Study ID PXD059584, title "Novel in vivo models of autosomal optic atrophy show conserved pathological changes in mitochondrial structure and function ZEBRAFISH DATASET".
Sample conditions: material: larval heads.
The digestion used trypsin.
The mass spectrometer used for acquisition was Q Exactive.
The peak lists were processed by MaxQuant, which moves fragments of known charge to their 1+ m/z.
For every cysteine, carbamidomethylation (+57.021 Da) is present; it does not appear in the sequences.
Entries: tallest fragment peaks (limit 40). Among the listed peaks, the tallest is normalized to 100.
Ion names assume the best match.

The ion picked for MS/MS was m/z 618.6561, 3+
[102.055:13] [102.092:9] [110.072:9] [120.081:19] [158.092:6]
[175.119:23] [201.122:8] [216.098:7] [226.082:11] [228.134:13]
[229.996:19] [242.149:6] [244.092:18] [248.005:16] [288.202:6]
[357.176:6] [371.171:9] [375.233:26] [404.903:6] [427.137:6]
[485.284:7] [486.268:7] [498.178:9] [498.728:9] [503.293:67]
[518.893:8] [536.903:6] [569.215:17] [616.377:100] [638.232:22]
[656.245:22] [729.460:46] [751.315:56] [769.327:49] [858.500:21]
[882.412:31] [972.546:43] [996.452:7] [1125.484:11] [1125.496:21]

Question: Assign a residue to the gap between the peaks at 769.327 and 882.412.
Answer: Here the gap is 113.085, a match for leucine or isoleucine (L/I) with its residue mass of 113.084.

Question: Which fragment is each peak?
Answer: 102.055 is imm(E); 110.072 is imm(H); 158.092 is y1-NH3; 175.119 is y1; 201.122 is SI internal; 216.098 is QS internal; 226.082 is NE-H2O internal; 228.134 is IN internal; 242.149 is LQ internal; 244.092 is NE internal; 288.202 is y2; 357.176 is INE internal; 375.233 is y3; 427.137 is b3; 485.284 is y4-H2O; 486.268 is y4-NH3; 498.178 is b4; 498.728 is b9++; 503.293 is y4; 569.215 is b5; 616.377 is y5; 638.232 is b6-H2O; 656.245 is b6; 729.460 is y6; 751.315 is b7-H2O; 769.327 is b7; 858.500 is y7; 882.412 is b8; 972.546 is y8; 996.452 is b9; 1125.496 is b10

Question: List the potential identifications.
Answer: CEHAASIINELLQSIR (prob. 0.99)

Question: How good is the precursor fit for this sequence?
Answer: That is an error of 0.0 ppm, since the calculated m/z is 618.6561.

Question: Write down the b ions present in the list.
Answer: b3, b4, b5, b6, b7, b8, b9 and b10.

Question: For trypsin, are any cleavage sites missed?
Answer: None were missed.

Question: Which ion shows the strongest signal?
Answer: Assignment for m/z 616.377: y5, i.e. the last 5 residues (LQSIR), charge 1+.